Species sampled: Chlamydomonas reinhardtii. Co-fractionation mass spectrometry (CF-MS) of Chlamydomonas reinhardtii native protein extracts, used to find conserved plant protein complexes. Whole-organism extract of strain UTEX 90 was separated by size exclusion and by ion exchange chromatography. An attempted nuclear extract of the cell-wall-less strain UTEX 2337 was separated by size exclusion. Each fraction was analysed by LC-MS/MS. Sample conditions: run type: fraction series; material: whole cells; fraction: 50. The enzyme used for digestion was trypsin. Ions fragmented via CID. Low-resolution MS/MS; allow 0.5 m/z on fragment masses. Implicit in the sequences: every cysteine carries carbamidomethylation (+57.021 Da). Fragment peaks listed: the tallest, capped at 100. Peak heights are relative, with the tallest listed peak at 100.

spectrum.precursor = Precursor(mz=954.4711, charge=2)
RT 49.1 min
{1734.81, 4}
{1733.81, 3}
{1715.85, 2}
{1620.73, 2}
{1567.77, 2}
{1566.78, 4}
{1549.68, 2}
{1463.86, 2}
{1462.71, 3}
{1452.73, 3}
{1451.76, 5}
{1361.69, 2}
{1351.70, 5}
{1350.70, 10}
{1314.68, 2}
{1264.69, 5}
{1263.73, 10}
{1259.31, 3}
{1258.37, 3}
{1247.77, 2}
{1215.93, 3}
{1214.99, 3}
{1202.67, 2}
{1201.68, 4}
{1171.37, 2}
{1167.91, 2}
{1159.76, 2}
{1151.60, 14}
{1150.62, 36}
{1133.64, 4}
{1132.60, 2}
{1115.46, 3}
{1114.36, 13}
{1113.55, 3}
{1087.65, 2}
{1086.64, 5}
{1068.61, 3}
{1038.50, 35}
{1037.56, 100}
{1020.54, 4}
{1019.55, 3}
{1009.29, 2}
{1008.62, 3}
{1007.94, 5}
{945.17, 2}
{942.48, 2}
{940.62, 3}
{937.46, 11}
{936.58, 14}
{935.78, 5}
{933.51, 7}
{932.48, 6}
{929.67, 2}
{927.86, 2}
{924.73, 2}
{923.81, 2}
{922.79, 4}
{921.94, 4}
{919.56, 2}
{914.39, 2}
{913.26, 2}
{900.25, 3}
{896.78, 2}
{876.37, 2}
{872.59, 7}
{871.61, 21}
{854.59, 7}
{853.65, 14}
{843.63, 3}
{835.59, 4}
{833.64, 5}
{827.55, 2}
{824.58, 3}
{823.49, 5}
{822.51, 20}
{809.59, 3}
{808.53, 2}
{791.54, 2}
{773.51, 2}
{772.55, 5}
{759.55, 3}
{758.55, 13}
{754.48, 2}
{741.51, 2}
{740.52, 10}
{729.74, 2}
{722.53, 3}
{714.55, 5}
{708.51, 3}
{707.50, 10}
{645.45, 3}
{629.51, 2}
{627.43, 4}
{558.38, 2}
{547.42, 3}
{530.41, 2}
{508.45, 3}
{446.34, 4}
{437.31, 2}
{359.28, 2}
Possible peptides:
1. IEVDTSLISQDCTSALR - secure
PTMs: only the fixed ones; Chemical formula: C78H134N22O31S; Cleavages seen: 14 of 16; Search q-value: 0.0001; Protein: Uncharacterized protein (CHLRE_12g554350v5, A0A2K3D5W8); Species: Chlamydomonas reinhardtii; Neutral mass: 1906.928 Da; Residues whose order the peaks leave open: I1-E2, S9-Q10
Annotation:
y9 1037.56
y10 1150.62
y9 isotope 1038.50
b8 871.61
y7 822.51
y10 isotope 1151.60
b8-H2O 853.65
b7 758.55
y11 1263.73
y12 1350.70
y6 707.50
b7-H2O 740.52
y8-NH3 933.51
b8 isotope 872.59
b8-H2O isotope 854.59
y8-H2O 932.48
y7 isotope 823.49
y13 1451.76
y12 isotope 1351.70
y15^2 833.64
b10 1086.64
y11 isotope 1264.69
b6-H2O 627.43
y4 446.34
b11 1201.68
y10-NH3 1133.64
b16 isotope 1734.81
y14 1566.78
y9-NH3 1020.54
b6 645.45
b16 1733.81
y9-H2O 1019.55
y5 547.42
b7 isotope 759.55
b10-H2O 1068.61
b9-H2O 940.62
y13 isotope 1452.73
b13 1462.71
y6 isotope 708.51
b7-H2O isotope 741.51
y14 isotope 1567.77
b11 isotope 1202.67
b10 isotope 1087.65
b12 1361.69
b15 1620.73
b5 558.38
b13 isotope 1463.86
y10-H2O 1132.60
y3 359.28
b16-H2O 1715.85